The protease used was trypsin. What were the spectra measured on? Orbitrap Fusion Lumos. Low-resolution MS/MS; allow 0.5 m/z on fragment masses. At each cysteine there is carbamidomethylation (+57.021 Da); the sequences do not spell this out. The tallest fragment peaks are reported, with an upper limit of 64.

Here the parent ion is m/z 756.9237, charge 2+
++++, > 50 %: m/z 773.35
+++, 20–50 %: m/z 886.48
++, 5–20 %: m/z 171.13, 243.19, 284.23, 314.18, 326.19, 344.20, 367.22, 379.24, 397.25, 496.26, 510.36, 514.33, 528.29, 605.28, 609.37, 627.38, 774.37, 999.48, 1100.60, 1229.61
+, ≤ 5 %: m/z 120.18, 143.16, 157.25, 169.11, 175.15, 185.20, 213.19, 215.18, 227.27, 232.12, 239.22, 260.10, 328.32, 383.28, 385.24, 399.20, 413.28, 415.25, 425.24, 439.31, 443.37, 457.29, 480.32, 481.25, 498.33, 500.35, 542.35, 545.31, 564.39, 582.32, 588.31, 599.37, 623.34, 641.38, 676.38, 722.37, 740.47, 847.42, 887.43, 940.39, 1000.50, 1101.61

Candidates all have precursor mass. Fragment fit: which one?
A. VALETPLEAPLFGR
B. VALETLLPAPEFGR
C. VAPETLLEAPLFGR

B, which is VALETLLPAPEFGR. Compare the matched b and y ions: 11 for A, 18 for B and 7 for C.

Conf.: 0.99
Peak identities: y7+ 773.35, y8+ 886.48, y9+ 999.48, y10+ 1100.60, y7+ isotope 774.37, b2+ 171.13, y5+ 605.28, b3+ 284.23, b6-H2O+ 609.37, b6+ 627.38, b5-H2O+ 496.26, y3+ 379.24, y11+ 1229.61, b5+ 514.33, y2-NH3+ 215.18, b4+ 413.28, a4+ 385.24, y5-NH3+ 588.31, y8+ isotope 887.43, y6+ 676.38, a2+ 143.16, y1+ 175.15, Imm-F 120.18, y9++ 500.35, y10+ isotope 1101.61, a6+ 599.37, y2+ 232.12, y9+ isotope 1000.50, b7+ 740.47, b7-H2O+ 722.37